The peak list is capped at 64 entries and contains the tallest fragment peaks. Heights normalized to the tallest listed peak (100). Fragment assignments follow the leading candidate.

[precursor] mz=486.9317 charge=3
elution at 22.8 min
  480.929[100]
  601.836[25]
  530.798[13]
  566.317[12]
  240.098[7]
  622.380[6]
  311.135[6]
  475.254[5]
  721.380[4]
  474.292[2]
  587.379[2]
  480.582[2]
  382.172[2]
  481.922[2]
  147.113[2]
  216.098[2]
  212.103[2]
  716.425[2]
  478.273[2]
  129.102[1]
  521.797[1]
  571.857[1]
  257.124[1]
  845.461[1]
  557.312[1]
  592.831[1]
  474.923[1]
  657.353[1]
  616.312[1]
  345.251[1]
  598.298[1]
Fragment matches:
147.113	y(1)
345.251	y(3)
474.292	y(4)
587.379	y(5)
716.425	y(6)
845.461	y(7)
530.798	y(9)^2+
566.317	y(10)^2+
601.836	y(11)^2+
257.124	b(2)
129.102	y(1)-H2O
478.273	y(8)-H2O^2+
521.797	y(9)-H2O^2+
557.312	y(10)-H2O^2+
592.831	y(11)-H2O^2+
657.353	y(12)-NH3^2+
240.098	b(2)-NH3
311.135	b(3)-NH3
382.172	b(4)-NH3
598.298	b(11)-H2O^2+
480.929	precursor-H2O^3+
Top hit: QQAASKEELEVVK
Assignment confidence: 99%
Could also be: none
Modified residues: none; Bonds covered: 9 of 12; Order not fixed by the main ion series: S5-K6

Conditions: Acquired with HCD fragmentation. Sample: chemically synthesised peptides.